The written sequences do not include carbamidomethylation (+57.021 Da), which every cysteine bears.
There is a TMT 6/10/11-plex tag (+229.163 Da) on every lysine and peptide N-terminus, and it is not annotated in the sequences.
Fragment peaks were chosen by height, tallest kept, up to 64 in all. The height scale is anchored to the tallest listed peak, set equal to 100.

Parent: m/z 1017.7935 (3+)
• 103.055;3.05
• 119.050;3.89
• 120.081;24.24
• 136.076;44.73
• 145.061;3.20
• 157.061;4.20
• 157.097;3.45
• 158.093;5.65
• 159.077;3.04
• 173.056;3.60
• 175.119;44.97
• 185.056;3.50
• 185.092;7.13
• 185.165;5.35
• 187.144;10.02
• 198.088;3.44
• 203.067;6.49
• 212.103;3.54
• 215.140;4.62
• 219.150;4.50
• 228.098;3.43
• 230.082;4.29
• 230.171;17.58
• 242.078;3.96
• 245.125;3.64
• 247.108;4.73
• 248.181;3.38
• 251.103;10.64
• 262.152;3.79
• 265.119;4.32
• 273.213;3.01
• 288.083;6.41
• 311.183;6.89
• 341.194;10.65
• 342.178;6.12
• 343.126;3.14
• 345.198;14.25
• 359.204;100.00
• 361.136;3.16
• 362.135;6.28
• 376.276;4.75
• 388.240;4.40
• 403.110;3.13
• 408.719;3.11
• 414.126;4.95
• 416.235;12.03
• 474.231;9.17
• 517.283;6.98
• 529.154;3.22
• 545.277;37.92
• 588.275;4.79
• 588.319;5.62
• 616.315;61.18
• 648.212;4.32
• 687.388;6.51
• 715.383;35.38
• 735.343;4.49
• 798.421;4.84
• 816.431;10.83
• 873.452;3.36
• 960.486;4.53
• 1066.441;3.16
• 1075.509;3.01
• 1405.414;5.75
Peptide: DAEAVTGSDGDDYTLVFSDEFNDPSR [99%]
Elemental formula: C127[13C]4H192N31[15N]O52 | Calculated mass: 3050.3468 Da | Mass error: +3.9 ppm | Share of listed intensity explained: 85% | Bonds covered: 16 of 25 | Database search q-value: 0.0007 | Order taken from the database: G10-F17, S18-E20
Fragment matches: 120.081 = imm(F); 136.076 = imm(Y); 145.061 = internal GS; 157.097 = internal PS-CO; 158.093 = y1-NH3+; 159.077 = internal TG; 173.056 = internal DG; 175.119 = y1+; 185.056 = internal SD-H2O; 185.092 = internal PS; 187.144 = internal TL-CO; 203.067 = internal SD; 215.140 = internal TL; 230.171 = intact tag; 245.125 = y2-NH3+; 247.108 = internal YT-H2O; 262.152 = y2+; 265.119 = internal YT; 288.083 = internal DGD; 341.194 = y3-H2O+; 342.178 = y3-NH3+; 345.198 = b1+; 359.204 = y3+; 361.136 = internal TGSD; 388.240 = a2+; 403.110 = internal DGDD; 416.235 = b2+; 474.231 = y4+; 517.283 = a3+; 545.277 = b3+; 588.275 = y5+; 588.319 = a4+; 616.315 = b4+; 687.388 = a5+; 715.383 = b5+; 735.343 = y6+; 798.421 = b6-H2O+; 816.431 = b6+; 873.452 = b7+; 960.486 = b8+; 1066.441 = y9+; 1075.509 = b9+

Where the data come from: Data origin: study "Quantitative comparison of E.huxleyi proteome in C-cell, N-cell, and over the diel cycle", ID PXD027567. The sample was taken from Emiliania huxleyi. The peptides come from proteins digested with trypsin. Acquisition: HCD on Q Exactive HF.